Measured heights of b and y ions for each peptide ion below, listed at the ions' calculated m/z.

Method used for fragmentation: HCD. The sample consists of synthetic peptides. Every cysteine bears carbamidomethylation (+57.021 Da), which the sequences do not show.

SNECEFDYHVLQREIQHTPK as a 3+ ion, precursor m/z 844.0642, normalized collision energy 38
147.1128  0.251 (y1); 202.0822  0.669 (b2); 244.1656  1.000 (y2); 331.1248  0.327 (b3)
345.2133  0.182 (y3); 482.2722  0.052 (y4); 824.9495  0.098 (y13++); 882.4630  0.036 (y14++)
955.9972  0.064 (y15++); 1100.5338  0.037 (y17++); 1249.7012  0.071 (y10)

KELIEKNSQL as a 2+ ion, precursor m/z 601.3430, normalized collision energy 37
132.1019  0.166 (y1); 258.1448  1.000 (b2); 260.1605  0.203 (y2); 347.1925  0.115 (y3)
371.2289  0.848 (b3); 428.2504  0.050 (b7++); 461.2354  0.076 (y4); 471.7664  0.169 (b8++)
484.3130  0.542 (b4); 535.7957  0.032 (b9++); 589.3304  0.741 (y5); 613.3555  0.507 (b5)
718.3730  0.588 (y6); 741.4505  0.172 (b6); 831.4570  0.522 (y7); 855.4935  0.068 (b7)
942.5255  0.136 (b8); 944.5411  0.284 (y8); 1073.5837  0.139 (y9)

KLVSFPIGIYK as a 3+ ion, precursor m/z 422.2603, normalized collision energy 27
147.1128  0.067 (y1); 242.1863  0.008 (b2); 310.1761  0.257 (y2); 336.7076  0.044 (b6++)
341.2547  0.036 (b3); 345.7129  0.473 (y6++); 393.2496  0.007 (b7++); 421.7604  0.010 (b8++)
423.2602  0.034 (y3); 428.2867  0.220 (b4); 480.2816  0.785 (y4); 575.3552  1.000 (b5)
593.3657  0.286 (y5); 672.4079  0.085 (b6); 690.4185  0.345 (y6); 785.4920  0.008 (b7)
842.5134  0.009 (b8); 924.5189  0.007 (y8)

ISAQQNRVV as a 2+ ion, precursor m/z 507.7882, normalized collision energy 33
118.0863  0.041 (y1); 201.1234  0.221 (b2); 217.1547  0.019 (y2); 272.1605  0.019 (b3)
372.2116  0.023 (y6++); 373.2558  0.049 (y3); 399.7145  0.059 (b7++); 400.2191  0.019 (b4)
449.2487  0.016 (b8++); 487.2987  0.182 (y4); 615.3573  0.418 (y5); 743.4158  0.315 (y6)
798.4217  0.045 (b7); 814.4530  0.626 (y7); 901.4850  1.000 (y8)

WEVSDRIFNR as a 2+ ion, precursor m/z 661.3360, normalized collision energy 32
175.1190  0.424 (y1); 289.1619  0.047 (y2); 316.1292  0.508 (b2); 353.2114  1.000 (y5++)
410.7249  0.032 (y6++); 415.1976  0.065 (b3); 436.2303  0.108 (y3); 454.2408  0.054 (y7++)
503.7751  0.948 (y8++); 549.3143  0.149 (y4); 568.2964  0.080 (y9++); 574.2802  0.007 (b9++)
617.2566  0.036 (b5); 705.4155  0.085 (y5); 773.3577  0.070 (b6); 820.4424  0.006 (y6)
886.4418  0.020 (b7); 907.4744  0.015 (y7); 1006.5428  0.034 (y8); 1033.5101  0.051 (b8)
1135.5854  0.006 (y9); 1147.5531  0.193 (b9)

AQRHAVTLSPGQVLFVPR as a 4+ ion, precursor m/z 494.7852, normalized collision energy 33
175.1190  0.204 (y1); 272.1717  0.217 (y2); 282.6537  0.038 (b5++); 316.2000  0.031 (y5++)
332.1879  0.034 (b6++); 371.2401  0.208 (y3); 373.5403  0.029 (b11+++); 382.7117  0.129 (b7++)
439.2538  0.156 (b8++); 482.7698  0.518 (b9++); 518.3085  1.000 (y4); 559.8069  0.156 (b11++)
564.3001  0.086 (b5); 623.8362  0.275 (b12++); 631.3926  0.749 (y5); 663.3685  0.173 (b6)
673.3704  0.094 (b13++); 730.4610  0.228 (y6); 764.4162  0.035 (b7); 877.5002  0.182 (b8)
964.5323  0.352 (b9); 1118.6066  0.029 (b11)

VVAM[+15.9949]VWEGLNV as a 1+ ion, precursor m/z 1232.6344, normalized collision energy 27
270.1812  0.172 (b3); 417.2166  0.968 (b4); 516.2850  1.000 (b5); 702.3643  0.954 (b6)
717.3566  0.755 (y6); 831.4069  0.874 (b7); 888.4284  0.559 (b8); 1001.5125  0.698 (b9)
1115.5554  0.173 (b10)

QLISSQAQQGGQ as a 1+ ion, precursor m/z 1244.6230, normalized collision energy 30
147.0764  0.264 (y1); 204.0979  0.185 (y2); 242.1499  0.590 (b2); 261.1194  0.206 (y3)
355.2340  0.700 (b3); 389.1779  1.000 (y4); 442.2660  0.203 (b4); 517.2365  0.634 (y5)
529.2980  0.264 (b5); 588.2736  0.638 (y6); 657.3566  0.220 (b6); 716.3322  0.230 (y7)
728.3937  0.549 (b7); 803.3642  0.230 (y8); 856.4523  0.353 (b8); 890.3962  0.202 (y9)
984.5109  0.218 (b9); 1003.4803  0.072 (y10); 1041.5323  0.083 (b10); 1098.5538  0.121 (b11)

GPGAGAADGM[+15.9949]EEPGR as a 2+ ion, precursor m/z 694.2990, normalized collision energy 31
155.0815  0.279 (b2); 212.1030  0.629 (b3); 283.1401  0.469 (b4); 329.1932  0.918 (y3)
340.1616  0.328 (b5); 411.1987  0.206 (b6); 489.2033  0.140 (y9++); 665.7883  0.273 (y14++)
791.3352  0.440 (y7); 906.3622  0.406 (y8); 977.3993  0.732 (y9); 1048.4364  0.301 (y10)
1105.4579  1.000 (y11); 1233.5165  0.377 (y13)